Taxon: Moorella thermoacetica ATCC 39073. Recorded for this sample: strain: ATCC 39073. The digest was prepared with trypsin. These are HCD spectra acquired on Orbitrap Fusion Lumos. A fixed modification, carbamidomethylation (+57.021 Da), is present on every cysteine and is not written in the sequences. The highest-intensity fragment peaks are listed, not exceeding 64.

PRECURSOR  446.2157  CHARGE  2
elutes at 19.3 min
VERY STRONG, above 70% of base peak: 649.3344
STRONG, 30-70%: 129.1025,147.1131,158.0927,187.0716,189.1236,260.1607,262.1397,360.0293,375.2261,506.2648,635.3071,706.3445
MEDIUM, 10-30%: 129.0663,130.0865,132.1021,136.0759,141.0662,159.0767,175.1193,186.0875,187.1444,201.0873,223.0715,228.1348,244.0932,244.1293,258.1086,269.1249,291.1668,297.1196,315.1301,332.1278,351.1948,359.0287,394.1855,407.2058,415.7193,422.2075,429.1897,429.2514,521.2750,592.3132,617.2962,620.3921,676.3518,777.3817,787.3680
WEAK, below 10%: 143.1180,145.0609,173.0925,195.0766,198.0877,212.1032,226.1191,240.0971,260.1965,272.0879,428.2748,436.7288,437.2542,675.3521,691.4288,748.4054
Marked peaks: 129.1025 y1-H2O, 130.0865 y1-NH3, 147.1131 y1, 158.0927 a2, 186.0875 b2, 240.0971 b3-NH3, 244.1293 y2-H2O, 262.1397 y2, 332.1278 internal AEM, 375.2261 y3, 506.2648 y4, 617.2962 y5-H2O, 635.3071 y5, 706.3445 y6, 777.3817 y7
What it could be: {"NAAEMIDK": 0.99}
Formula: C36H62N10O14S; Theoretical neutral mass: 890.4168 Da; Error: +0.1 ppm; Intensity explained: 34%; Observed mass: 890.417 Da
Looks chimeric with: SGVGAVMGSK/2 at m/z 446.73, with 145.0609 b2, 291.1668 y3, 422.2075 y4, 521.2750 y5, 592.3132 y6, 649.3344 y7, 748.4054 y8